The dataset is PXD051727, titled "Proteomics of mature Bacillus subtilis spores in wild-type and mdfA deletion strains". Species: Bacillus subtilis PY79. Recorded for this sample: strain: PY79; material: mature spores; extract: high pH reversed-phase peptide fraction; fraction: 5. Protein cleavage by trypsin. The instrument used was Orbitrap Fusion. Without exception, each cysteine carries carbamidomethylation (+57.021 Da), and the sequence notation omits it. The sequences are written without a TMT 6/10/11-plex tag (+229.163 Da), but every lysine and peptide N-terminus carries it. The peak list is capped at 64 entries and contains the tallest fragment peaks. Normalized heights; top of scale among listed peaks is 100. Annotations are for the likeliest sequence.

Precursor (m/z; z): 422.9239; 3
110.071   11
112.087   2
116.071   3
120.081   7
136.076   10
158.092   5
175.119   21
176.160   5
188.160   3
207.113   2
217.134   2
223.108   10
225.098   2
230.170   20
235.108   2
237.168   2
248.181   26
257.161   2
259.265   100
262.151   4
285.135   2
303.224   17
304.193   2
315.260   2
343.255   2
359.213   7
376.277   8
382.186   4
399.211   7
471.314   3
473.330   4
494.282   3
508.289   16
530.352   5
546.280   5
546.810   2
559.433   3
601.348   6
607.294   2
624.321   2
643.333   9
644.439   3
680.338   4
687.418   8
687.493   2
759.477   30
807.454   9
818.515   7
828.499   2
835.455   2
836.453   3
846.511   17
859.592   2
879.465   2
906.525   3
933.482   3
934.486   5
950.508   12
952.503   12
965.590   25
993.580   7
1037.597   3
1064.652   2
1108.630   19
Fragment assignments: 175.119 (y_1), 508.289 (y_4), 680.338 (y_6), 759.477 (b_3), 846.511 (b_4), 993.580 (b_5), 158.092 (y_1-NH3), 257.161 (y_2-NH3), 828.499 (b_4-H2O), 559.433 (a_1), 818.515 (a_4), 965.590 (a_5), 112.087 (imm R-NH3), 120.081 (imm F), 230.170 (intact tag)
Suggested sequence: KGDSFVR
Match confidence: confident
PTMs: only the fixed ones; Elemental formula: C51[13C]8H97N13[15N]2O15; Calculated mass: 1265.7498 Da; Share of listed intensity explained: 32%; Bond coverage: 5 of 6; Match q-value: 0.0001; Species: Bacillus subtilis; Measured neutral mass: 1265.750 Da; Stretches of unproven order: G2-D3